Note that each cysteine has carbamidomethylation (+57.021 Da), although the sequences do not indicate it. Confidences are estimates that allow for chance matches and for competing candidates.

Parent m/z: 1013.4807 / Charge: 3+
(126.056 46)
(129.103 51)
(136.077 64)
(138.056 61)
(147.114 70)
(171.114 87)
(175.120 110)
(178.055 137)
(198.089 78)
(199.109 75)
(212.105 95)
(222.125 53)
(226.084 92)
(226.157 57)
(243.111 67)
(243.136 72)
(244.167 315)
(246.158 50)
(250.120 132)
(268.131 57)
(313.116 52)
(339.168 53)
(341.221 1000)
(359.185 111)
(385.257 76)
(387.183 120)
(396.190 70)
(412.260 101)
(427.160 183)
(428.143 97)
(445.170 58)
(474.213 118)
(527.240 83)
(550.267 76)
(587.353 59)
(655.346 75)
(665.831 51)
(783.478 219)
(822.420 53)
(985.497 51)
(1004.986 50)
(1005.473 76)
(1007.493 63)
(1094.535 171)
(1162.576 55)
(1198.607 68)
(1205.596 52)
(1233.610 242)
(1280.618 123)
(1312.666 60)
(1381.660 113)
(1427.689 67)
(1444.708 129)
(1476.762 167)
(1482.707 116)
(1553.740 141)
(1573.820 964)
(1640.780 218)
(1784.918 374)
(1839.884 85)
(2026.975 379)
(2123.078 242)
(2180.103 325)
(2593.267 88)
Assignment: QNSDPTSEGPGPSPNPPAWVRPDNEAPPK
Reliability: fairly high
Theoretical neutral mass: 3037.4166 Da; Precursor error: +1.2 ppm; Bond coverage: 12 of 28; Protein match: Misshapen-like kinase 1 (MINK1, Q8N4C8); Observed mass: 3037.420 Da; Stretches of unproven order: Q1-N2, S3-D4, P5-E8, P10-S13, P14-N15, P17-D23, N24-E25
Identified fragments:
ion	m/z
y3	341.22
y14	1573.82
y16	1784.92
y21	2180.10
y2	244.17
y20	2123.08
b4-H2O	427.16
y13	1476.76
y4	412.26
b4-NH3	428.14
internal PN	212.11
b2-NH3	226.08
y3(2+)	171.11
internal PGPSPN	550.27
y6	655.35
internal PT	199.11
y1	147.11
internal PSPN	396.19
b2	243.11
b4	445.17
y2-H2O	226.16
internal PGPS	339.17
b3-NH3	313.12
y1-H2O	129.10

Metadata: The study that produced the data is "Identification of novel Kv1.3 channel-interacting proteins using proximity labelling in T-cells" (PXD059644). The material is from Homo sapiens. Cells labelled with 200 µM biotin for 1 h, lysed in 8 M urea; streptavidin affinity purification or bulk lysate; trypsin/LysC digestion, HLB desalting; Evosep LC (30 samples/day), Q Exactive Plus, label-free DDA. Sample conditions: strain: Jurkat clone E6-1; material: cells; medium: RPMI-1640 with 10% FBS. The enzyme used for digestion was trypsin. The peak lists were processed by MaxQuant, which moves fragments of known charge to their 1+ m/z.